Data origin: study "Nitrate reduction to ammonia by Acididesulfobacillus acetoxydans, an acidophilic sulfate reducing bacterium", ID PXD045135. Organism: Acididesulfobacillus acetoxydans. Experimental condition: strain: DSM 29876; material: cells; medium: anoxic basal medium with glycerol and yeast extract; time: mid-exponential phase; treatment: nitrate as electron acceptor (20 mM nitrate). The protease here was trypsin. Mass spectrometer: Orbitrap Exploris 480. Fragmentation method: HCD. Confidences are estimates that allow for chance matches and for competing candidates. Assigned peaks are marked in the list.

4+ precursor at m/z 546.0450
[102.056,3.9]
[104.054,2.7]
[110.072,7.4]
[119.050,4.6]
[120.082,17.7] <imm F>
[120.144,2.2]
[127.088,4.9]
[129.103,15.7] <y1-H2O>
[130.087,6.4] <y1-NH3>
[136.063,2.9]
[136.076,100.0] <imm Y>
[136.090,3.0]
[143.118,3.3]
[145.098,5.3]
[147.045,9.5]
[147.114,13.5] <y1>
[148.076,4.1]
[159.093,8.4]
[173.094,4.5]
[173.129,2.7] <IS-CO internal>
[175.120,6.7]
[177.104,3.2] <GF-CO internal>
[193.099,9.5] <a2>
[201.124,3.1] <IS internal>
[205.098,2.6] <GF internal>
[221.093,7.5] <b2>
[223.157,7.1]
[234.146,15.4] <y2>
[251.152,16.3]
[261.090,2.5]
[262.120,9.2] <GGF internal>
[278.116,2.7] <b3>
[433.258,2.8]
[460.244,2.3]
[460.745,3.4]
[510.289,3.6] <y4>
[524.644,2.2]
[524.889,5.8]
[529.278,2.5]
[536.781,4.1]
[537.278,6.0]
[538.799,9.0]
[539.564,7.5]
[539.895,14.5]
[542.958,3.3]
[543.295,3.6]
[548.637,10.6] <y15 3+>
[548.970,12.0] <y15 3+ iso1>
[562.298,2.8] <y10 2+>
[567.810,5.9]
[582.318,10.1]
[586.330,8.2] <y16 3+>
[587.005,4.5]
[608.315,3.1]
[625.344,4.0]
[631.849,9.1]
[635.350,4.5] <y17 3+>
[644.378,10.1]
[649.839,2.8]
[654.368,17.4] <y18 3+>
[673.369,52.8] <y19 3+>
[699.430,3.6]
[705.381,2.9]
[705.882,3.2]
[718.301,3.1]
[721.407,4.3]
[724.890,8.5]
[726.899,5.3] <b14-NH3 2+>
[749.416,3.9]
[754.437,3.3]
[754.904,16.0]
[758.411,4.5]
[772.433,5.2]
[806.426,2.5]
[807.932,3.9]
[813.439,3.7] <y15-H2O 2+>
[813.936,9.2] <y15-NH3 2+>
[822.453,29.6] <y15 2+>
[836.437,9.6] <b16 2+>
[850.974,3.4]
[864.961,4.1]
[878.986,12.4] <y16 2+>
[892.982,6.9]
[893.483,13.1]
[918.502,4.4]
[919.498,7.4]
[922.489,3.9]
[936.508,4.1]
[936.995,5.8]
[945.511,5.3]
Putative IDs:
#1 YGGFIPGLRPGRPTSDYISK (prob. 0.90)
Modified residues: none; Elemental formula: C100H153N27O28; Mass error: +6.0 ppm; Share of listed intensity explained: 54%; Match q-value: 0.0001; Source protein: Protein translocase subunit SecY (secY, A0A8S0WWB5); Position in protein: 342-361